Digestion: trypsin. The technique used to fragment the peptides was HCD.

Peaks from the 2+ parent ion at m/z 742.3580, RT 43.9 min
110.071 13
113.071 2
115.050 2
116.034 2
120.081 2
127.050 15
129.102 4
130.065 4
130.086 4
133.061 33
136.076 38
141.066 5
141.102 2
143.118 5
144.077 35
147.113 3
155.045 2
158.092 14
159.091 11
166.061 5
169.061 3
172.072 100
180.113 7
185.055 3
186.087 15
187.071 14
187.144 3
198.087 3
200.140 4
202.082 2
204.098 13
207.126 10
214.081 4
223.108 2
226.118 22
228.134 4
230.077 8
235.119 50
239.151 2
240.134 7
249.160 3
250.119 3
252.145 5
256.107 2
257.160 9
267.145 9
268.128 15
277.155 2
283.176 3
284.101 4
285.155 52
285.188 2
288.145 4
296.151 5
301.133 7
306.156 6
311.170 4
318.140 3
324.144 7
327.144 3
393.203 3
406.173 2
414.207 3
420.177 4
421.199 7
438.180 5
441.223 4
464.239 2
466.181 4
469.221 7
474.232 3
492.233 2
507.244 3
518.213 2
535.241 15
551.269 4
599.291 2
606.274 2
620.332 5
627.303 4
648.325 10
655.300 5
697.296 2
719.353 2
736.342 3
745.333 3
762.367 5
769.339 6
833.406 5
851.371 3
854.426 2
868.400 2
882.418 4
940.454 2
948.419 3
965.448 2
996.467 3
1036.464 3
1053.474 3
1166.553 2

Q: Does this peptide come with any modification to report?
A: None to report.

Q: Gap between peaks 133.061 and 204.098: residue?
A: The spacing of 71.037 matches alanine (A), whose residue mass is 71.037.

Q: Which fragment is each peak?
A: 133.061 -> y1 +N, 204.098 -> y2 +A, 318.140 -> y3 +N, 868.400 -> y7, 965.448 -> y8 +P, 172.072 -> b2 +NG, 285.155 -> b3 +I, 1053.474 -> b9, 1166.553 -> b10 +I, 115.050 -> y1-18, 116.034 -> y1-17, 186.087 -> y2-18, 187.071 -> y2-17, 851.371 -> y7-17, 948.419 -> y8-17, 155.045 -> b2-17, 267.145 -> b3-18, 268.128 -> b3-17, 599.291 -> b6-17, 736.342 -> b7-17, 1036.464 -> b9-17, 144.077 -> a2, 257.160 -> a3, 200.140 -> int. NI-28, 228.134 -> int. NI, 235.119 -> int. PH, 249.160 -> int. IY-28, 277.155 -> int. IY, 296.151 -> int. HW-28, 306.156 -> int. APH, 324.144 -> int. HW, 421.199 -> int. PHW, 469.221 -> int. YAPH, 492.233 -> int. APHW, 535.241 -> int. PHWN, 551.269 -> int. HWNI, 648.325 -> int. PHWNI, 762.367 -> int. PHWNIN, 110.071 -> immonium H, 136.076 -> immonium Y, 159.091 -> immonium W

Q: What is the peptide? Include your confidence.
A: NGIYAPHWNINAN
Match probability: 99%

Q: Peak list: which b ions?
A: b2, b3, b9 and b10.

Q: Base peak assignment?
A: What appears at m/z 172.072 is b2, namely the first 2 residues (NG), charge 1+.

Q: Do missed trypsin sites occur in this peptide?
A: Count: 0.

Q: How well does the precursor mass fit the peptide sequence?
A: Error in ppm: +0.7 (calculated m/z 742.3575).